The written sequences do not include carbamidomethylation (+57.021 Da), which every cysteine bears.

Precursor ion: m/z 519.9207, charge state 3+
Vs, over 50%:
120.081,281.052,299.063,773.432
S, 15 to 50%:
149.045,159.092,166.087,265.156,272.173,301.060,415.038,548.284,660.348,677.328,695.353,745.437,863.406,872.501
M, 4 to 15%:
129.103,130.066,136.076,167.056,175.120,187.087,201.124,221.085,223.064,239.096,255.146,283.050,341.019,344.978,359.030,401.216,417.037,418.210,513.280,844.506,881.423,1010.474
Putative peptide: DIRYEWFFEPR - 0.99
PTMs: none | Chemical formula: C75H100N18O19 | Precursor error: -0.6 ppm | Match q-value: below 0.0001 | Measured neutral mass: 1556.740 Da
Fragment annotation: 120.081 -> imm(F), 136.076 -> imm(Y), 159.092 -> imm(W), 175.120 -> y1, 201.124 -> a2, 255.146 -> y2-NH3, 272.173 -> y2, 401.216 -> y3, 548.284 -> b4, 677.328 -> b5, 695.353 -> y5, 863.406 -> b6, 1010.474 -> b7

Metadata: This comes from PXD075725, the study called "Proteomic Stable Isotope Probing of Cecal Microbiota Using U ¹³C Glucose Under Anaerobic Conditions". The sample: organism: mouse cecal microbiota; treatment: 100% U-13C glucose labelling; medium: deoxygenated M9 medium with 0.3 g/L sodium thioglycolate; setting: anaerobic incubation. The proteins were cleaved with trypsin. These are HCD spectra acquired on Orbitrap Fusion Lumos.